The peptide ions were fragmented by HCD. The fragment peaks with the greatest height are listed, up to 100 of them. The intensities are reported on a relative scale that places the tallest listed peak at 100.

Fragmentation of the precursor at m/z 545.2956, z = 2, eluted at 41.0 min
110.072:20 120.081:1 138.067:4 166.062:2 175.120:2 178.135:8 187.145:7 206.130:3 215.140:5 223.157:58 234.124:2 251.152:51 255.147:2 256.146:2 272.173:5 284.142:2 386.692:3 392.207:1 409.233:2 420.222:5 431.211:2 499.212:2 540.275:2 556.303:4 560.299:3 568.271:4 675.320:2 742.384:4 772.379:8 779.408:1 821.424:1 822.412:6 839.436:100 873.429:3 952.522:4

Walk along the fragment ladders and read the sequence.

In neutral form, the 2+ precursor at m/z 545.2956 has a mass of 1088.577 Da.

With water plus a proton (19.018) as the starting point, the y ladder from the C-terminus reads:
y1 175.120: +156.102 = R
y2 272.173: +97.053 = P
y3 409.233: +137.060 = H
y4 556.303: +147.070 = F
y5 742.384: +186.081 = W
y6 839.436: +97.052 = P
y7 952.522: +113.086 = L/I
Taking the last y ion from MH+ leaves 137.06 = H

Match: HLPWFHPR, calculated mass 1088.567 Da. These steps cannot tell L from I.

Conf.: firm, 99%
Peak assignments: 175.120 is y1, 272.173 is y2, 409.233 is y3, 556.303 is y4, 742.384 is y5, 839.436 is y6, 420.222 is y6^2, 952.522 is y7, 251.152 is b2, 255.147 is y2-NH3, 392.207 is y3-NH3, 822.412 is y6-NH3, 223.157 is a2, 256.146 is PW-CO internal, 284.142 is PW internal, 431.211 is PWF internal, 568.271 is PWFH internal, 110.072 is H immonium, 120.081 is F immonium